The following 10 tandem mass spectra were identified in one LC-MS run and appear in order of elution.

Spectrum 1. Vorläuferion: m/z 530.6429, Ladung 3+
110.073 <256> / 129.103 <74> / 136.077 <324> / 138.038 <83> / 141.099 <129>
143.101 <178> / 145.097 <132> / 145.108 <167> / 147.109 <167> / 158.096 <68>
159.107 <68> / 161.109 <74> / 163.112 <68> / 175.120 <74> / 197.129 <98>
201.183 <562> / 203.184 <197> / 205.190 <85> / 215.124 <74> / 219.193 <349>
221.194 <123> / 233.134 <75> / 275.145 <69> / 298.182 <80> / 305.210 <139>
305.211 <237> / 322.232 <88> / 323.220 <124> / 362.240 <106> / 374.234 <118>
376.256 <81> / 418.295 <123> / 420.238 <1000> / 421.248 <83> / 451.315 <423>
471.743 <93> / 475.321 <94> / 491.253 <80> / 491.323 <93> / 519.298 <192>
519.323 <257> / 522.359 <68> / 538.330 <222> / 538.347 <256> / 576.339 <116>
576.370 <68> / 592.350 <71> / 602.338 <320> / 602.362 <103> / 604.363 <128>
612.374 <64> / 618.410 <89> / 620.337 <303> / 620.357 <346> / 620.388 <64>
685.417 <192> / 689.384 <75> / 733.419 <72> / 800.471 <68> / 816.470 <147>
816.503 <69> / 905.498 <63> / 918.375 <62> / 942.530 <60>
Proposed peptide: [+304.2054]-DVTITAFSK[+304.2054], probability 98%
Elemental formula: C58[13C]14H120N16[15N]2O21; Matched intensity: 32%; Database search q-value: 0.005; Observed mass: 1588.907 Da
Identified fragments: 305.211 whole tag | 420.238 b1 | 451.315 y1 | 519.298 b2 | 538.347 y2 | 592.350 a3 | 602.338 b3-H2O | 620.357 b3 | 685.417 y3 | 816.470 b5-H2O

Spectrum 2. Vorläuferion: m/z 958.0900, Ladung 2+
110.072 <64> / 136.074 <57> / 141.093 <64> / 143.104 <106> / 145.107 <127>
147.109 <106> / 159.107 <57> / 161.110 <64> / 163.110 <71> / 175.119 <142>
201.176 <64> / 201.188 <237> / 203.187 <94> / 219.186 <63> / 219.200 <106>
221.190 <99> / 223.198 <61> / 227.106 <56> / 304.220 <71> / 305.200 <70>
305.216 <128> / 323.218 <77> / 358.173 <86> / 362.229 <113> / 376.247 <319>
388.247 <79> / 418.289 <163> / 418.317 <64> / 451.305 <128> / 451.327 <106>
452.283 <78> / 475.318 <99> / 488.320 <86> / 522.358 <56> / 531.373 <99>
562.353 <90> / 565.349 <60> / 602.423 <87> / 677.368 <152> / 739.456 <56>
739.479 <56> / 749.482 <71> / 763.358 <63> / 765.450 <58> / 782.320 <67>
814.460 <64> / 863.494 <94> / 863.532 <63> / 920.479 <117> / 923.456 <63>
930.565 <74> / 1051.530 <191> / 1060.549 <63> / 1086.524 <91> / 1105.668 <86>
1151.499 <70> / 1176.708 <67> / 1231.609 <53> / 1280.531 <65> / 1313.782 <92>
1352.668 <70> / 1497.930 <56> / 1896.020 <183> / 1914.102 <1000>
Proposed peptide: [+304.2054]-LIAHGGSLLNLAK[+304.2054], probability 90%
Elemental formula: C73[13C]14H151N23[15N]2O22; Matched intensity: 15%; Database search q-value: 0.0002; Observed mass: 1914.165 Da
Identified fragments: 110.072 immonium H | 418.289 b1 | 451.327 y1 | 488.320 y6^2 | 522.358 y2 | 531.373 b2 | 602.423 b3 | 739.479 b4 | 749.482 y4 | 1176.708 y9 | 1313.782 y10 | 1497.930 y12

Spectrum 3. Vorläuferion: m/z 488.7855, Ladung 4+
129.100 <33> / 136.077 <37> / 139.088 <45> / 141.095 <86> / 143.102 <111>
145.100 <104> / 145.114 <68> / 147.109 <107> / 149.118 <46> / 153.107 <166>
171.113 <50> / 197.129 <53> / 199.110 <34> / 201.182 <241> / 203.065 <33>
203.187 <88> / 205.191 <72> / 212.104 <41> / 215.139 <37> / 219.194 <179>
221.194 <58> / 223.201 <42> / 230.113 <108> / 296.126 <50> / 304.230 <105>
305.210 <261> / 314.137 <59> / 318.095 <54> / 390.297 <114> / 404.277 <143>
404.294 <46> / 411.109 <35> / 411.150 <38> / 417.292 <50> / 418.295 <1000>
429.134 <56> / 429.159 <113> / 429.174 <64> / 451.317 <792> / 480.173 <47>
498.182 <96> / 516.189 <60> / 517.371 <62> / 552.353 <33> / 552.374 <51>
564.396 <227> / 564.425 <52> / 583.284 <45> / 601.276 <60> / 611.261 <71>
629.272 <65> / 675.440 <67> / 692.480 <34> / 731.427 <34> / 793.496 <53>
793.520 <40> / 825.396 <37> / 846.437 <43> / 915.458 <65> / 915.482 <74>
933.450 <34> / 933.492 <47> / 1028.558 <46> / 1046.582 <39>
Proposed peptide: [+304.2054]-LPTDDSLLTQIK[+304.2054], probability 99%
Elemental formula: C73[13C]14H150N20[15N]2O27; Matched intensity: 54%; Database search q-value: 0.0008; Observed mass: 1951.113 Da
Identified fragments: 171.113 internal-PT-CO | 197.129 internal-LT-H2O | 199.110 internal-PT | 203.065 internal-DS | 212.104 internal-TQ-H2O | 215.139 internal-LT | 230.113 internal-TQ | 296.126 internal-PTD-H2O | 305.210 whole tag | 314.137 internal-PTD | 318.095 internal-DDS | 390.297 a1 | 418.295 b1 | 429.159 internal-PTDD | 451.317 y1 | 564.396 y2 | 675.440 y3-NH3 | 731.427 b4 | 793.520 y4 | 846.437 b5 | 915.482 b6-H2O | 933.492 b6 | 1028.558 b7-H2O | 1046.582 b7

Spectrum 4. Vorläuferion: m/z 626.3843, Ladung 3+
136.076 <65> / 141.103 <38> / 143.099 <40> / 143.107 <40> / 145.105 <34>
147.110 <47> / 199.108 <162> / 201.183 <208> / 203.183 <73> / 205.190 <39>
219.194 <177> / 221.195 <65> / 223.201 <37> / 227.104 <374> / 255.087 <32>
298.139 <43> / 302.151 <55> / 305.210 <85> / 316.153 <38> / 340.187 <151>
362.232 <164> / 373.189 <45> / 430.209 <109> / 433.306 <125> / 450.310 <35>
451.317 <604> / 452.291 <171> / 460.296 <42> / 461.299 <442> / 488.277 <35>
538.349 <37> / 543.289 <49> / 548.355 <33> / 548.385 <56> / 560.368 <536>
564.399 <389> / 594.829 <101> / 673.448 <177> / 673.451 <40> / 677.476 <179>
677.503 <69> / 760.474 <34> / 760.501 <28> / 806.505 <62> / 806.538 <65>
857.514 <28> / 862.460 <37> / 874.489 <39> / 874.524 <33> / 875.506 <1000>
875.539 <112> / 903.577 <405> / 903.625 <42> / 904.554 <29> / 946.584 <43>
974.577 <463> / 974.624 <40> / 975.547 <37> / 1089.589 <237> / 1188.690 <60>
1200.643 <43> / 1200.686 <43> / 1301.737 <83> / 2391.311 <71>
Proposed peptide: [+304.2054]-GVVLSDVPEILK[+304.2054], probability 99%
Elemental formula: C72[13C]14H149N19[15N]2O24; Matched intensity: 64%; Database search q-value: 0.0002; Observed mass: 1876.131 Da
Identified fragments: 199.108 internal-PE-CO | 227.104 internal-PE | 305.210 whole tag | 340.187 internal-PEI | 362.232 b1 | 433.306 a2 | 451.317 y1 | 452.291 y5^2 | 461.299 b2 | 560.368 b3 | 564.399 y2 | 673.451 b4 | 677.476 y3 | 875.506 b6 | 903.577 y5 | 946.584 a7 | 974.577 b7
Likely co-fragmented peptide: [+304.2054]-RDGQTLNVLVTYDANSK[+304.2054] (4+), giving 538.349 y2 | 862.460 b5 | 975.547 b6 | 1089.589 b7 | 1301.737 b9

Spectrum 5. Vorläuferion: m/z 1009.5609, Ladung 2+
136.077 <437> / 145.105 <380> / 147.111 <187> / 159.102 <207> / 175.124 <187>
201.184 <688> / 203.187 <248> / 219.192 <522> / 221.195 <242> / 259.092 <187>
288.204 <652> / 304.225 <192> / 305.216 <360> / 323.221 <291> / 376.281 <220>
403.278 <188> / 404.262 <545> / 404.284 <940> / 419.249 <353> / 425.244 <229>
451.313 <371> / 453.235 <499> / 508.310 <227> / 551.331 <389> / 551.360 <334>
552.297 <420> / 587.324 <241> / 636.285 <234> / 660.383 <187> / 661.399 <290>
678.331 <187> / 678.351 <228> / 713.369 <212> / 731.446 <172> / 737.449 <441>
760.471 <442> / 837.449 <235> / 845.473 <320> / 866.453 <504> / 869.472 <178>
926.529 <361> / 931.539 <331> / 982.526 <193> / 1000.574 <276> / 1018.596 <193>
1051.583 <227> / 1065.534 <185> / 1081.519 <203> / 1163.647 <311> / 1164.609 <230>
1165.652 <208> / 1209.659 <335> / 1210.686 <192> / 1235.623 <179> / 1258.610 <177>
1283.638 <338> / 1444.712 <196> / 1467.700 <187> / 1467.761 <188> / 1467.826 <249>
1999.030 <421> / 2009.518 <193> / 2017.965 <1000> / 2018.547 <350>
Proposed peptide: [+304.2054]-VFPSLEDAAEFGK[+304.2054], probability 90%
Elemental formula: C79[13C]14H144N20[15N]2O27; Matched intensity: 17%; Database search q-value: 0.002; Observed mass: 2017.107 Da
Identified fragments: 305.216 whole tag | 376.281 a1 | 404.284 b1 | 451.313 y1 | 551.360 b2 | 926.529 y6 | 1000.574 p-H2O^2 | 1163.647 b8 | 1467.761 y11

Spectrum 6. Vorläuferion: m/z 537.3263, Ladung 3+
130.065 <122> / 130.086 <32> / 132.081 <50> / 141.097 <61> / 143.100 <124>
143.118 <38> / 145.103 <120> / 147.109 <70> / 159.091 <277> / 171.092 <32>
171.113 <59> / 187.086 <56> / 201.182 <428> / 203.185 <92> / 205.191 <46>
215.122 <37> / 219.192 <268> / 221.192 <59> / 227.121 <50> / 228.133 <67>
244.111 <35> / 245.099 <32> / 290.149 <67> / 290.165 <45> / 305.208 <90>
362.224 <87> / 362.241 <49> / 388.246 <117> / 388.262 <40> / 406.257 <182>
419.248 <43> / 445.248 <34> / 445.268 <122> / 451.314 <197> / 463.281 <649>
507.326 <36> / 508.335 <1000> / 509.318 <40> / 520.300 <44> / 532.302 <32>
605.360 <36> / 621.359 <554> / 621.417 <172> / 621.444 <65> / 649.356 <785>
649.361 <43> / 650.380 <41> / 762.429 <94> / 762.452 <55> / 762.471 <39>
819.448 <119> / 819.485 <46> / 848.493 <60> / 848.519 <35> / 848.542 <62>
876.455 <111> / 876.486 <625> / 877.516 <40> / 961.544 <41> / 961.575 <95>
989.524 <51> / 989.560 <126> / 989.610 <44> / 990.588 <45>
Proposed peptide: [+304.2054]-TGWIGGLLGK[+304.2054], probability 99%
Elemental formula: C61[13C]14H124N18[15N]2O18; Matched intensity: 54%; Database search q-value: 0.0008; Observed mass: 1608.957 Da
Identified fragments: 143.118 internal-IG-CO | 159.091 immonium W | 171.113 internal-IG | 228.133 internal-IGG | 305.208 whole tag | 406.257 b1 | 445.268 b2-H2O | 451.314 y1 | 463.281 b2 | 508.335 y2 | 621.359 a3 | 621.417 y3 | 649.361 b3 | 762.452 b4 | 819.448 b5 | 848.542 y6 | 876.486 b6 | 961.575 a7 | 989.560 b7

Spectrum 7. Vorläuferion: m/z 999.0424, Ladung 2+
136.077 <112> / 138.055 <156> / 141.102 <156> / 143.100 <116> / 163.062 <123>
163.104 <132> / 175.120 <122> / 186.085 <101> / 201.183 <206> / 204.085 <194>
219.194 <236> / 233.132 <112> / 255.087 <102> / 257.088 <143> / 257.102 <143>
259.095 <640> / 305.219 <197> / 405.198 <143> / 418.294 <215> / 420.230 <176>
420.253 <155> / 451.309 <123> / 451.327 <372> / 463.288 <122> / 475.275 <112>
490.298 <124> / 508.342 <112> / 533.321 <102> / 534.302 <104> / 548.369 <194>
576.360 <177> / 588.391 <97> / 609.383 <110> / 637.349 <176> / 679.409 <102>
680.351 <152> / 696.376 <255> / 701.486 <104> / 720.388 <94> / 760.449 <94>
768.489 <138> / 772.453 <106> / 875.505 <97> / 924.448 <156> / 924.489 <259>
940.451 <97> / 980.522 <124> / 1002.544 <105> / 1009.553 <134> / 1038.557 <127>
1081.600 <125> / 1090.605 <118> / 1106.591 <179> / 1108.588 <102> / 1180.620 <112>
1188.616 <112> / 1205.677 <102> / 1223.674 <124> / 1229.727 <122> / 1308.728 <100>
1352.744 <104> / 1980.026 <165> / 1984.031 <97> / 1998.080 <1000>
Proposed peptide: [+304.2054]-DLYINSAVQVDVSGGR, probability 90%
Elemental formula: C79[13C]7H141N24[15N]O29; Matched intensity: 10%; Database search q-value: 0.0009; Observed mass: 1996.070 Da
Identified fragments: 136.077 immonium Y | 175.120 y1 | 475.275 y5 | 533.321 b2 | 696.376 b3 | 1081.600 b7 | 1188.616 y12 | 1308.728 b9

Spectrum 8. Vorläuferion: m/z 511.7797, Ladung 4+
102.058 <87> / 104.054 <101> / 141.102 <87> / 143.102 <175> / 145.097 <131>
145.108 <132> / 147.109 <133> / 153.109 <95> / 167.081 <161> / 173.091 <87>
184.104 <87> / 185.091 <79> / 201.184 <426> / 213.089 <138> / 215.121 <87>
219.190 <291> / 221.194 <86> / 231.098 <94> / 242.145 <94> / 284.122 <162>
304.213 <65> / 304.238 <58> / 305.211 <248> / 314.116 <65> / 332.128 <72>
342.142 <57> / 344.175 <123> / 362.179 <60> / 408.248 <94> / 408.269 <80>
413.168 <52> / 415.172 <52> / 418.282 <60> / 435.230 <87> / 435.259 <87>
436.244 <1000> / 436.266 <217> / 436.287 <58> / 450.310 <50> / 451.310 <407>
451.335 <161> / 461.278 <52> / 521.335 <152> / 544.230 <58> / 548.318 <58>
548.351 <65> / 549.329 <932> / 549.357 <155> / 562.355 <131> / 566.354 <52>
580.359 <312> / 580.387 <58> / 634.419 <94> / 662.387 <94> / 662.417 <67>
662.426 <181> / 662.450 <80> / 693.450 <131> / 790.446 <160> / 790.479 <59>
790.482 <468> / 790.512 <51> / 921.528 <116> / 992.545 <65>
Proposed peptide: [+304.2054]-MLIQMAETELEK[+304.2054], probability 99%
Elemental formula: C75[13C]14H154N20[15N]2O27S2; Matched intensity: 31%; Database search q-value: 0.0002; Observed mass: 2043.090 Da
Identified fragments: 104.054 immonium M | 305.211 whole tag | 314.116 internal-MAE-H2O | 332.128 internal-MAE | 451.310 y1 | 521.335 a2 | 549.329 b2 | 562.355 y2-H2O | 580.359 y2 | 634.419 a3 | 662.417 b3 | 693.450 y3 | 790.479 b4 | 921.528 b5 | 992.545 b6

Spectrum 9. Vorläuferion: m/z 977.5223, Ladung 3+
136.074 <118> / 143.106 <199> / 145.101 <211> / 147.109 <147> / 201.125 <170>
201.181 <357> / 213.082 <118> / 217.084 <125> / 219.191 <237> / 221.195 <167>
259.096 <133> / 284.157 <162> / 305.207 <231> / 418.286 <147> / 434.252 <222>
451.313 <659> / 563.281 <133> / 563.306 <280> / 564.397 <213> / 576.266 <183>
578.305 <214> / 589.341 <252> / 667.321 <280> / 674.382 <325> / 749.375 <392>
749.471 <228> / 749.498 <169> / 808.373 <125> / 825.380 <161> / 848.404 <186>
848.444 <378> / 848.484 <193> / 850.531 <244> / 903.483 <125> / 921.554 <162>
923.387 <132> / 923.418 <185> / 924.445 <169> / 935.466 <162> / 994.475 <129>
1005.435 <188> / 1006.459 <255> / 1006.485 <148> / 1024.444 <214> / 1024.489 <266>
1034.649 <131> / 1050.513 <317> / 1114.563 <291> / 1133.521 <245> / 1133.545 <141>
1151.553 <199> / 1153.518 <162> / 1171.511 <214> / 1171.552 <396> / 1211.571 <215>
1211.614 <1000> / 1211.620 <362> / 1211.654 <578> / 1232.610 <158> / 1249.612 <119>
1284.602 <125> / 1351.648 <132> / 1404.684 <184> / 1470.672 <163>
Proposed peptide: [+304.2054]-EEWVSDTVTAVVVPPDIDSAEIVR, probability 90%
Elemental formula: C123[13C]7H208N31[15N]O44; Matched intensity: 24%; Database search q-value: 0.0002; Observed mass: 2929.545 Da
Identified fragments: 434.252 b1 | 563.306 b2 | 674.382 y6 | 749.375 b3 | 848.444 b4 | 935.466 b5 | 1050.513 b6 | 1114.563 y10 | 1133.545 b7-H2O | 1151.553 b7 | 1211.620 y11 | 1232.610 b8-H2O | 1351.648 b9 | 1404.684 b10-H2O

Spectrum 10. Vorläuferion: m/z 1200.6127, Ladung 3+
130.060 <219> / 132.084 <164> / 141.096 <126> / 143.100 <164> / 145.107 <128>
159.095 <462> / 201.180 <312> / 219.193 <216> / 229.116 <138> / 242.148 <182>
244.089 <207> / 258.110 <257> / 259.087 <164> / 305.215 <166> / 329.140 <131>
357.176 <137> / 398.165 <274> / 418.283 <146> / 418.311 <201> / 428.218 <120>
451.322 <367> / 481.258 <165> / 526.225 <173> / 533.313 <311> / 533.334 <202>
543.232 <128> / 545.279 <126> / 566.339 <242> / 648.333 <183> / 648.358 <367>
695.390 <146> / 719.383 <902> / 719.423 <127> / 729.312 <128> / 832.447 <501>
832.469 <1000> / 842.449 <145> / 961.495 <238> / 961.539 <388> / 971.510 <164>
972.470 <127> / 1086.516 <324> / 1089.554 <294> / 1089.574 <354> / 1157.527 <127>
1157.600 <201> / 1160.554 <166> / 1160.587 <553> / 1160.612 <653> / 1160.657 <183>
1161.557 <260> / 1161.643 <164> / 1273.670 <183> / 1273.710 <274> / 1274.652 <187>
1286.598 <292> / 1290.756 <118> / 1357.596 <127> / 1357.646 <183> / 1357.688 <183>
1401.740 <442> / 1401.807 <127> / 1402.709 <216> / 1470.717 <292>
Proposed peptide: [+304.2054]-IDDAIEQAIQWLDANQLAEADEFEDK[+304.2054] as its M+1 isotope, probability 90%
Elemental formula: C144[13C]14H244N38[15N]2O55; Matched intensity: 41%; Observed mass: 3598.816 Da (M+1 peak)
Identified fragments: 305.215 whole tag | 451.322 y1 | 533.334 b2 | 566.339 y2 | 648.358 b3 | 695.390 y3 | 719.383 b4 | 832.469 b5 | 842.449 y4 | 971.510 y5 | 1086.516 y6 | 1089.574 b7 | 1160.612 b8 | 1273.710 b9 | 1286.598 y8 | 1357.646 y9 | 1401.740 b10 | 1470.717 y10

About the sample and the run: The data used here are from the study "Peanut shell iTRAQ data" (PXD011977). organism=Arachis hypogaea. Enzyme: trypsin. Mass spectrometer: TripleTOF 5600.